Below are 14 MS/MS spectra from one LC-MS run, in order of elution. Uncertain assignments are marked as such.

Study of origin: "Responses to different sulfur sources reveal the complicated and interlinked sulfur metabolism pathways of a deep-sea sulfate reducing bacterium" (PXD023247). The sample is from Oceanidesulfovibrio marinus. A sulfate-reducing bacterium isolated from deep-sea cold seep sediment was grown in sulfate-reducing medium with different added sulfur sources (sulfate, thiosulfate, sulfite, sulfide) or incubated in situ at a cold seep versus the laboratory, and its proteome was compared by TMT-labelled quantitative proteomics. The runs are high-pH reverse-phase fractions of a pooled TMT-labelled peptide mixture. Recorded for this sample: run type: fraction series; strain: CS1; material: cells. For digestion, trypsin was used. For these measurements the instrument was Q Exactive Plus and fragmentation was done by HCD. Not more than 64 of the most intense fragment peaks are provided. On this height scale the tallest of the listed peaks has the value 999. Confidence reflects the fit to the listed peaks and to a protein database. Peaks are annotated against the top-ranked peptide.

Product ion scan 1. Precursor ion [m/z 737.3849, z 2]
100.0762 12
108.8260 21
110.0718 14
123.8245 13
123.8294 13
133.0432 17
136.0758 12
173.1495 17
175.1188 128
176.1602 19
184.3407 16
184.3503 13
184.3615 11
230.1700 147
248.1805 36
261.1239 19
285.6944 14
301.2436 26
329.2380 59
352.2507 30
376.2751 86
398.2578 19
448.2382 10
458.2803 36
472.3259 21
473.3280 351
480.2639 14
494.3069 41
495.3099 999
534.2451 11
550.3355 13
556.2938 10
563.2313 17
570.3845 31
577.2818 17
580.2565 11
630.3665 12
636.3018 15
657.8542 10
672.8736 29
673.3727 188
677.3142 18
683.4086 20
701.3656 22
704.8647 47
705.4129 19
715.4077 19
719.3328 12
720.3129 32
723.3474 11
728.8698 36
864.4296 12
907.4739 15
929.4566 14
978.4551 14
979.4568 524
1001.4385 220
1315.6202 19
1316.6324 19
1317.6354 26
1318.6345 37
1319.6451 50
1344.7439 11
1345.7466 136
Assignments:
* 376.2751 = y1
* 473.3280 = y2
* 329.2380 = b1
* 458.2803 = b2
* 701.3656 = b4
* 864.4296 = b5
* 1001.4385 = b6
* 301.2436 = a1
* 673.3727 = a4
* 728.8698 = precursor-NH3 2+
* 136.0758 = Imm-Y
* 230.1700 = intact tag
Potential peptides:
  [TMT6plex]-VENEYDPK[TMT6plex], carrying a sodium ion in place of a proton (+21.982 Da) at an undetermined site | strong
Precursor neutral mass: 1472.755 Da

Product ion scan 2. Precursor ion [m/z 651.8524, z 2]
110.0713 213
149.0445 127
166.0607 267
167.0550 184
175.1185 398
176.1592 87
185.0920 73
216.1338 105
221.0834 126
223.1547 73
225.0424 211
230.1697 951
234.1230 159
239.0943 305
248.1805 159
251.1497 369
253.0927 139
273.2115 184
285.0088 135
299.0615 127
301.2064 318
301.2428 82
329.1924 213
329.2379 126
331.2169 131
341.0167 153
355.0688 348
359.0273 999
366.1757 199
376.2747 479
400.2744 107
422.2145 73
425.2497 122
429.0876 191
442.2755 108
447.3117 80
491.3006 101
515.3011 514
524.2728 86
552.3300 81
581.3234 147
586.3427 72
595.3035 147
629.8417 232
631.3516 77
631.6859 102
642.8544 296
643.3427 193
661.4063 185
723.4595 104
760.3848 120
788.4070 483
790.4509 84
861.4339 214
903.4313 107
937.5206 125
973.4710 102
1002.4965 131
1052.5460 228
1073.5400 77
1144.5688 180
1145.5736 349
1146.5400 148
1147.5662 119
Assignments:
* 376.2747 = y1
* 491.3006 = y2
* 661.4063 = y4
* 790.4509 = y5
* 937.5206 = y6
* 1052.5460 = y7
* 595.3035 = y8 2+
* 251.1497 = b2
* 366.1757 = b3
* 223.1547 = a2
* 110.0713 = Imm-H
* 230.1697 = intact tag
Potential peptides:
  IHDFEGIDK[TMT6plex] | very strong
PTMs: a TMT 6/10/11-plex tag on K9 | Precursor neutral mass: 1301.690 Da | Stretches of unproven order: G6-I7

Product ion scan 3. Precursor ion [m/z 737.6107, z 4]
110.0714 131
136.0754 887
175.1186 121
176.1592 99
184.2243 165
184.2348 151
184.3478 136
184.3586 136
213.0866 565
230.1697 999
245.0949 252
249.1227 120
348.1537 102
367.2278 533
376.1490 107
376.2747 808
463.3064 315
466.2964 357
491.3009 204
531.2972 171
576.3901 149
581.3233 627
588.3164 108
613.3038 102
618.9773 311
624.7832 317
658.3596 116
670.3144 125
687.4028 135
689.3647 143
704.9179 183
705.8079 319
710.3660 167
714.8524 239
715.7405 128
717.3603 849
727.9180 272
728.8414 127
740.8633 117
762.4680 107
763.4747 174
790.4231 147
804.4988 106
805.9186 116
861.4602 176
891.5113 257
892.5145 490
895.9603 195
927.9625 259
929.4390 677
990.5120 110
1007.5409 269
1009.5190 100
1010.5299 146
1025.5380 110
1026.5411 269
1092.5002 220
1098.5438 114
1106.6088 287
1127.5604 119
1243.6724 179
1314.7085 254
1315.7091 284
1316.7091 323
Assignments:
* 376.2747 = y1
* 491.3009 = y2
* 790.4231 = y5
* 861.4602 = y6
* 990.5120 = y7
* 1127.5604 = y8
* 805.9186 = y12 2+
* 927.9625 = y14 2+
* 618.9773 = y14 3+
* 531.2972 = b3
* 588.3164 = b4
* 717.3603 = b5
* 929.4390 = b7
* 1092.5002 = b8
* 740.8633 = y11-NH3 2+
* 895.9603 = y14-CH4SO 2+
* 689.3647 = a5
* 376.1490 = internal PDY
* 110.0714 = Imm-H
* 136.0754 = Imm-Y
* 230.1697 = intact tag
Potential peptides:
  [TMT6plex]-TAEGEPDYPM[Oxidation]IQEIHEAGNQDK[TMT6plex] via the M+1 peak | very strong
PTMs: a TMT 6/10/11-plex tag on the N-terminus, oxidation on M10 and a TMT 6/10/11-plex tag on K22 | Precursor neutral mass: 2946.414 Da (M+1 peak) | Stretches of unproven order: T1-E3, P6-D7, P9-M10, I11-I14, G18-Q20

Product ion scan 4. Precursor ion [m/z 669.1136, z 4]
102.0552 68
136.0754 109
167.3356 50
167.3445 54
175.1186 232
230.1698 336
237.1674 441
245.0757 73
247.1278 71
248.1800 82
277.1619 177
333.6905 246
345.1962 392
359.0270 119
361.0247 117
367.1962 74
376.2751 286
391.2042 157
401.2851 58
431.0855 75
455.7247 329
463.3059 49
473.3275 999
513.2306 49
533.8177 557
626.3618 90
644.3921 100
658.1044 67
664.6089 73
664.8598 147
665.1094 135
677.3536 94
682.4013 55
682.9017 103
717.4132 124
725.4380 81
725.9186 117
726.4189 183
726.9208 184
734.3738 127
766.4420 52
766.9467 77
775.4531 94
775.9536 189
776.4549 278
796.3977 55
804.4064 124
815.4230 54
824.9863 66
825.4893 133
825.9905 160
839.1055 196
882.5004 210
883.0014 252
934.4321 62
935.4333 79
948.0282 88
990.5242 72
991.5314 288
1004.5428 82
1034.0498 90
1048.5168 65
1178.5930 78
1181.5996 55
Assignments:
* 376.2751 = y1
* 473.3275 = y2
* 237.1674 = y2 2+
* 644.3921 = y4
* 391.2042 = y5 2+
* 455.7247 = y6 2+
* 804.4064 = y13 2+
* 533.8177 = b5 2+
* 682.4013 = b8 2+
* 725.9186 = b9 2+
* 775.4531 = b10 2+
* 824.9863 = b11 2+
* 882.5004 = b12 2+
* 766.4420 = b10-H2O 2+
* 664.6089 = precursor-H2O 4+
* 664.8598 = precursor-NH3 4+
* 245.0757 = internal DE
* 102.0552 = Imm-E
* 136.0754 = Imm-Y
* 230.1698 = intact tag
* 665.1094 = precursor-NH3 4+ M+1
* 726.4189 = b9 2+ M+1
* 726.9208 = b9 2+ M+2
* 766.9467 = b10-H2O 2+ M+1
* 883.0014 = b12 2+ M+1
Potential peptides:
  [TMT6plex]-TTNYK[TMT6plex]PSISVVDEDGNPK[TMT6plex] + a sodium ion in place of a proton (+21.982 Da) (site open) | strong
Precursor neutral mass: 2672.425 Da

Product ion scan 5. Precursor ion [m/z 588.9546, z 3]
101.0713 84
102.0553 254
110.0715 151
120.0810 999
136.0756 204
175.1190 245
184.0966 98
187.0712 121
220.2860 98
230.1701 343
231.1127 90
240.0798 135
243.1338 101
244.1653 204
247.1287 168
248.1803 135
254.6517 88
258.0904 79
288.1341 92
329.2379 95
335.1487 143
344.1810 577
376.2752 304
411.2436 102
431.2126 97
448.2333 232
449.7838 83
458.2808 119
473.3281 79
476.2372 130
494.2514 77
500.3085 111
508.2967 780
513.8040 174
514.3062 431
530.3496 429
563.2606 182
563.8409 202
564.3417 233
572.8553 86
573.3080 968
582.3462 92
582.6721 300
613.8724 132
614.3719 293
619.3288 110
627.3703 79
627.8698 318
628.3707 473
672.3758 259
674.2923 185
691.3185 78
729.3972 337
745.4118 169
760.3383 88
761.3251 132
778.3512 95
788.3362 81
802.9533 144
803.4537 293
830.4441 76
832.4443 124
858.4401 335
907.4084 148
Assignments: no assignments
Potential peptides: unknown
Precursor neutral mass: 1763.842 Da

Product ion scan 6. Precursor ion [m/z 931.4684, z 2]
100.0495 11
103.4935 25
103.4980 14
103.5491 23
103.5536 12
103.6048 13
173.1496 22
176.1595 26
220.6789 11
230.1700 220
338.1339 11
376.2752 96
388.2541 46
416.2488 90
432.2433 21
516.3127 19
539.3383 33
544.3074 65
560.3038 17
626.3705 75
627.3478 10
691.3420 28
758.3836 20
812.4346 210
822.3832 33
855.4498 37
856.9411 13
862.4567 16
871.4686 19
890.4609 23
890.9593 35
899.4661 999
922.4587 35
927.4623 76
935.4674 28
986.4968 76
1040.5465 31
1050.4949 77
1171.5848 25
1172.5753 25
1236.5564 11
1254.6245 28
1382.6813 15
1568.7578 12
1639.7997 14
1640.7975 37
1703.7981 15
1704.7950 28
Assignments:
* 376.2752 = y1
* 539.3383 = y2
* 626.3705 = y3
* 812.4346 = y5
* 927.4623 = y6
* 1040.5465 = y7
* 1171.5848 = y8
* 416.2488 = b1
* 544.3074 = b2
* 691.3420 = b3
* 822.3832 = b4
* 935.4674 = b5
* 1050.4949 = b6
* 1236.5564 = b8
* 1254.6245 = y9-CH4SO
* 1382.6813 = y10-CH4SO
* 627.3478 = b3-CH4SO
* 758.3836 = b4-CH4SO
* 871.4686 = b5-CH4SO
* 986.4968 = b6-CH4SO
* 388.2541 = a1
* 516.3127 = a2
* 899.4661 = precursor-CH4SO 2+
* 922.4587 = precursor-H2O 2+
* 230.1700 = intact tag
Potential peptides:
  [TMT6plex]-WQM[Oxidation]MIN[Deamidated]GESYK[TMT6plex] | strong
PTMs: a TMT 6/10/11-plex tag on the N-terminus, oxidation on M3, deamidation on N6 and a TMT 6/10/11-plex tag on K11 | Precursor neutral mass: 1860.922 Da | Stretches of unproven order: G7-E8

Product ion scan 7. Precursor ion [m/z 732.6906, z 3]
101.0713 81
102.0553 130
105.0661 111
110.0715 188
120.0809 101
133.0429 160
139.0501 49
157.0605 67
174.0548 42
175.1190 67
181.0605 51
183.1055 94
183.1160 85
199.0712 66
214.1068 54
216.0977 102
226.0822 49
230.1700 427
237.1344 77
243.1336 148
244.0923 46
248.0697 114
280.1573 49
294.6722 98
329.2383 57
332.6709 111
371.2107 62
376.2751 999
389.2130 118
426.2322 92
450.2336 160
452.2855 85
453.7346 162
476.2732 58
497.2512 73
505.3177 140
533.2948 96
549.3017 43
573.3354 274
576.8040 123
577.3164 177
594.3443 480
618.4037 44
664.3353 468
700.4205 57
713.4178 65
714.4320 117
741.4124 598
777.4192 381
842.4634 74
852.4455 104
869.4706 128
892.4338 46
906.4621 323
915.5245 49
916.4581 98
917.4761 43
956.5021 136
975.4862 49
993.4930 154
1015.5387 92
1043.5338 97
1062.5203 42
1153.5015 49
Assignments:
* 376.2751 = y1
* 594.3443 = y2
* 741.4124 = y3
* 371.2107 = y3 2+
* 869.4706 = y4
* 956.5021 = y5
* 1043.5338 = y6
* 329.2383 = b1
* 476.2732 = b2
* 533.2948 = b3
* 664.3353 = b4
* 777.4192 = b5
* 906.4621 = b6
* 993.4930 = b7
* 577.3164 = y2-NH3
* 852.4455 = y4-NH3
* 713.4178 = b5-CH4SO
* 842.4634 = b6-CH4SO
* 975.4862 = b7-H2O
* 216.0977 = internal SQ
* 243.1336 = internal LE
* 248.0697 = internal SC[Carbamidomethyl]
* 101.0713 = Imm-Q
* 102.0553 = Imm-E
* 120.0809 = Imm-F
* 133.0429 = Imm-C(cam)
* 230.1700 = intact tag
Potential peptides:
  [TMT6plex]-VM[Oxidation]GMLESC[Carbamidomethyl]SSQFW[Dioxidation]K[TMT6plex] | strong
PTMs: a TMT 6/10/11-plex tag on the N-terminus, oxidation on M2, carbamidomethylation on C8, dioxidation on W13 and a TMT 6/10/11-plex tag on K14 | Precursor neutral mass: 2195.050 Da | Stretches of unproven order: none

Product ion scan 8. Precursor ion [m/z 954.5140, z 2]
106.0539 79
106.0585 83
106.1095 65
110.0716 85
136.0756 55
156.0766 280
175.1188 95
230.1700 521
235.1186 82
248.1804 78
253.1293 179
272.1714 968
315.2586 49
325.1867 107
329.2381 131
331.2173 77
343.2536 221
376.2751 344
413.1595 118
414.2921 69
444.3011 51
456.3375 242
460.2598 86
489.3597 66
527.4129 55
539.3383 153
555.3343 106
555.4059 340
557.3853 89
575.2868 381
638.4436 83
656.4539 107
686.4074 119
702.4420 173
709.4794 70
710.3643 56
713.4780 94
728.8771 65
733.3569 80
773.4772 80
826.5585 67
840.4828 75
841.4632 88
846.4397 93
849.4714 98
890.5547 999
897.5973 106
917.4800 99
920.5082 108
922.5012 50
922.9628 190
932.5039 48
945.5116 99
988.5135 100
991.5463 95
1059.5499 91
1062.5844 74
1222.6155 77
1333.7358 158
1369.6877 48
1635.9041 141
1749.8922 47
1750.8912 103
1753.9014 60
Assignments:
* 376.2751 = y1
* 539.3383 = y2
* 686.4074 = y3
* 849.4714 = y4
* 920.5082 = y5
* 991.5463 = y6
* 1062.5844 = y7
* 1333.7358 = y10
* 331.2173 = b1
* 460.2598 = b2
* 575.2868 = b3
* 733.3569 = b5
* 846.4397 = b6
* 917.4800 = b7
* 988.5135 = b8
* 1059.5499 = b9
* 1222.6155 = b10
* 1369.6877 = b11
* 945.5116 = precursor-H2O 2+
* 136.0756 = Imm-Y
* 230.1700 = intact tag
Potential peptides:
  [TMT6plex]-TEDGTLAAAYFYK[TMT6plex] | very strong
PTMs: a TMT 6/10/11-plex tag on the N-terminus and a TMT 6/10/11-plex tag on K13 | Precursor neutral mass: 1907.013 Da | Stretches of unproven order: G4-T5

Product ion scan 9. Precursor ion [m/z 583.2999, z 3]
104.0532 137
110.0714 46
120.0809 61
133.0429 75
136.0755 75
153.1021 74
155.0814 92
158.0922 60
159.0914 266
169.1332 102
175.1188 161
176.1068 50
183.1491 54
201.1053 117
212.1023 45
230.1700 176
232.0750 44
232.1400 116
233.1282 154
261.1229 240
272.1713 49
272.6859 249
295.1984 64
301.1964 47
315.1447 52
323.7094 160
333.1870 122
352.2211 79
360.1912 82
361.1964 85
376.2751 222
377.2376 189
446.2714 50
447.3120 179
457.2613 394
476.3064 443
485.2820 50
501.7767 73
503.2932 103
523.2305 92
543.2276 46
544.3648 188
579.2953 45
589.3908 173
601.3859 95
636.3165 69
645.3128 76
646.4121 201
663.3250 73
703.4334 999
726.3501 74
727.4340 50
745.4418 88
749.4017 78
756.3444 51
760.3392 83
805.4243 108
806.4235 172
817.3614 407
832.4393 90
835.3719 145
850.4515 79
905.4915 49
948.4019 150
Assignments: no assignments
Potential peptides: not identified
Precursor neutral mass: 1746.878 Da

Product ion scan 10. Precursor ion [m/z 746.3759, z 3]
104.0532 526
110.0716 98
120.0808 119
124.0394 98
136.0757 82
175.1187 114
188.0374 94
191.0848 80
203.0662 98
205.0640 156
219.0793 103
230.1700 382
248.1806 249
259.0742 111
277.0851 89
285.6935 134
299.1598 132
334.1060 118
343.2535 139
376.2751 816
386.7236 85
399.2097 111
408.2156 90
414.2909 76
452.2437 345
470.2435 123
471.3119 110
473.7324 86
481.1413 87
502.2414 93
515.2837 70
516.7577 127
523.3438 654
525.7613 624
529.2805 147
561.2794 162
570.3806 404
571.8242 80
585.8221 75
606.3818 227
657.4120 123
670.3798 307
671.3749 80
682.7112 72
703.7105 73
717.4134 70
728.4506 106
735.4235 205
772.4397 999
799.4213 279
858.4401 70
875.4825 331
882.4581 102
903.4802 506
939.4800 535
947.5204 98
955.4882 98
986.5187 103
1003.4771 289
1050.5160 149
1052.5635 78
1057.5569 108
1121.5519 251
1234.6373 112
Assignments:
* 376.2751 = y1
* 523.3438 = y2
* 473.7324 = y5 2+
* 1003.4771 = y6
* 502.2414 = y6 2+
* 343.2535 = b1
* 414.2909 = b2
* 471.3119 = b3
* 570.3806 = b4
* 657.4120 = b5
* 772.4397 = b6
* 903.4802 = b7
* 1050.5160 = b8
* 1121.5519 = b9
* 1234.6373 = b10
* 986.5187 = b8-CH4SO
* 1057.5569 = b9-CH4SO
* 875.4825 = a7
* 191.0848 = internal M[Oxidation]A-CO
* 203.0662 = internal SD
* 219.0793 = internal M[Oxidation]A
* 334.1060 = internal SDM
* 481.1413 = internal SDMM[Oxidation]
* 104.0532 = Imm-M
* 120.0808 = Imm-F
* 230.1700 = intact tag
Potential peptides:
  [TMT6plex]-IAGVSDMM[Oxidation]ALGM[Dioxidation]EMFK[TMT6plex] | moderate
  [TMT6plex]-IAGVSDMM[Oxidation]ALGMEM[Dioxidation]FK[TMT6plex] | very weak
The fragments leave the site open.
Precursor neutral mass: 2236.106 Da

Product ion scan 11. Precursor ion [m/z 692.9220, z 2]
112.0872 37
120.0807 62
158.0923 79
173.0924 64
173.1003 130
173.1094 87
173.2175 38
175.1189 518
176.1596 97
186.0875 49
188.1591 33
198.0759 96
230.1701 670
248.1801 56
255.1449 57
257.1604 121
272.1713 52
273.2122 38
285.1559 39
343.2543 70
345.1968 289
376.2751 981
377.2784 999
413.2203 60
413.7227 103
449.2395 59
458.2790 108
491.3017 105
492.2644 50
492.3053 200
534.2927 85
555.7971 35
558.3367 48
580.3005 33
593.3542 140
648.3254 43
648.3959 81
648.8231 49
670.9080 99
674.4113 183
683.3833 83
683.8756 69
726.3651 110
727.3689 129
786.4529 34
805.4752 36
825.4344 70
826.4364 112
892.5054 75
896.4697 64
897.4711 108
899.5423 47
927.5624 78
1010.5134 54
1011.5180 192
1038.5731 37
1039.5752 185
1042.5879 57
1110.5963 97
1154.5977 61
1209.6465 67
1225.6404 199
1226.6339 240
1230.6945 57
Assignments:
* 175.1189 = y1
* 272.1713 = y2
* 927.5624 = y9
* 1042.5879 = y10
* 343.2543 = b1
* 458.2790 = b2
* 786.4529 = b6
* 899.5423 = b7
* 158.0923 = y1-NH3
* 255.1449 = y2-NH3
* 112.0872 = Imm-R-NH3
* 230.1701 = intact tag
Potential peptides:
  [TMT6plex]-LDAGSLLLTPR | moderate
Precursor neutral mass: 1383.829 Da

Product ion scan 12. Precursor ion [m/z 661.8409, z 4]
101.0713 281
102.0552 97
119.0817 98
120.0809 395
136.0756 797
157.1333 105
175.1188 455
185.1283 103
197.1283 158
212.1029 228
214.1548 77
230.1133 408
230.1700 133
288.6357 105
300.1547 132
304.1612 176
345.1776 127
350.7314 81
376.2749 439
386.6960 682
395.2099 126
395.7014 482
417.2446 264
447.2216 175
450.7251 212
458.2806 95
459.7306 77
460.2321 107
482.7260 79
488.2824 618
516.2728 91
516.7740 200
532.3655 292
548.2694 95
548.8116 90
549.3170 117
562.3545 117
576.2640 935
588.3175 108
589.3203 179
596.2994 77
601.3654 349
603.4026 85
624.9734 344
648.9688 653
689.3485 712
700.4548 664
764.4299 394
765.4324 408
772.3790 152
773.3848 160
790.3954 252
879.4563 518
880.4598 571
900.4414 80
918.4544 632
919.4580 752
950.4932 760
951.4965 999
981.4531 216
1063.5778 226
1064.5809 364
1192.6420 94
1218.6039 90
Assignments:
* 376.2749 = y1
* 532.3655 = y3
* 603.4026 = y4
* 700.4548 = y5
* 350.7314 = y5 2+
* 596.2994 = y10 2+
* 458.2806 = b2
* 589.3203 = b3
* 981.4531 = b6
* 102.0552 = Imm-E
* 120.0809 = Imm-F
* 136.0756 = Imm-Y
* 230.1700 = intact tag
Potential peptides:
  [TMT6plex]-EVMYNDFVIIGPPSDPAGVK[TMT6plex] + a calcium ion in place of two protons (+37.947 Da) (site open) | weak
Precursor neutral mass: 2643.334 Da

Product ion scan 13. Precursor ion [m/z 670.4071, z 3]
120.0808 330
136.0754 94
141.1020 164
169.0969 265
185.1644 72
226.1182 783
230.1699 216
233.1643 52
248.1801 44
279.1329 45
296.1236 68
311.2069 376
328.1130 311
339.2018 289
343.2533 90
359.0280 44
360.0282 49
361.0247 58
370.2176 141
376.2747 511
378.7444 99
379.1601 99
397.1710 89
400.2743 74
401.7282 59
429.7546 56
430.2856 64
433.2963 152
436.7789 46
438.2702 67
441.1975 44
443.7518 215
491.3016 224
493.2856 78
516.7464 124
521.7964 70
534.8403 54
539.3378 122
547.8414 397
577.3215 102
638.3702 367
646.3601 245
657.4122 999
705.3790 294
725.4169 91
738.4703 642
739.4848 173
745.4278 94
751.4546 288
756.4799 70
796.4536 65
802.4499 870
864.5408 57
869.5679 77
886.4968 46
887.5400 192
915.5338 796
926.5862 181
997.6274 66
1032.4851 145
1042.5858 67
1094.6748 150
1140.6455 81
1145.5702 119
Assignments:
* 376.2747 = y1
* 433.2963 = y2
* 657.4122 = y4
* 756.4799 = y5
* 378.7444 = y5 2+
* 869.5679 = y6
* 926.5862 = y7
* 997.6274 = y8
* 1094.6748 = y9
* 547.8414 = y9 2+
* 343.2533 = b1
* 430.2856 = b2
* 646.3601 = b4
* 745.4278 = b5
* 802.4499 = b6
* 915.5338 = b7
* 1140.6455 = b10
* 738.4703 = y5-H2O
* 887.5400 = a7
* 141.1020 = internal PA-CO
* 169.0969 = internal PA
* 226.1182 = internal PAG
* 339.2018 = internal GIPA
* 438.2702 = internal PAGLV
* 230.1699 = intact tag
Potential peptides:
  [TMT6plex]-LSTDVGIPAGLVE[Dehydrated]LGK[TMT6plex] | strong
PTMs: a TMT 6/10/11-plex tag on the N-terminus, dehydration on E13 and a TMT 6/10/11-plex tag on K16 | Precursor neutral mass: 2008.199 Da | Stretches of unproven order: T3-D4, E13-L14

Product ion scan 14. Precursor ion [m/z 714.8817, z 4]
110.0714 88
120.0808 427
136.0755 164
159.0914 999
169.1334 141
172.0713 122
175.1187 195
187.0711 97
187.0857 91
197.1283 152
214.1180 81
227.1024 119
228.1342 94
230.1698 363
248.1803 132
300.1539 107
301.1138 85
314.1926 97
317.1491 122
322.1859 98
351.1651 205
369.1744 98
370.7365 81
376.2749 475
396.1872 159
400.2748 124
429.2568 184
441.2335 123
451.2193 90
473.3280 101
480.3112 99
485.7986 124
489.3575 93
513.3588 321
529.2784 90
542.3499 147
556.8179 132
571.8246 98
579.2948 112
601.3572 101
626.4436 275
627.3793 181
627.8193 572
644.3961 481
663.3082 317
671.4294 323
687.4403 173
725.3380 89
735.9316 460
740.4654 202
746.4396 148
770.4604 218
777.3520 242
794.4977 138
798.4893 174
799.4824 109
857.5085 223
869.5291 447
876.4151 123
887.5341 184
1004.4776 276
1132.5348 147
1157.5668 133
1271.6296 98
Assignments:
* 175.1187 = y1
* 322.1859 = y2
* 663.3082 = y5
* 777.3520 = y6
* 876.4151 = y7
* 1004.4776 = y9
* 1132.5348 = y10
* 400.2748 = b2
* 513.3588 = b3
* 626.4436 = b4
* 798.4893 = b6
* 869.5291 = b7
* 228.1342 = internal GLG
* 300.1539 = internal LGE
* 301.1138 = internal GEN
* 120.0808 = Imm-F
* 159.0914 = Imm-W
* 230.1698 = intact tag
Potential peptides:
  [TMT6plex]-AVLIN[Deamidated]GAWGLGENVVQGAVNPDEFR via the M+1 peak | strong
PTMs: a TMT 6/10/11-plex tag on the N-terminus and deamidation on N5 | Precursor neutral mass: 2855.498 Da (M+1 peak) | Stretches of unproven order: A1-V2, N5-G6, W8-V15, G17-A18, P21-E23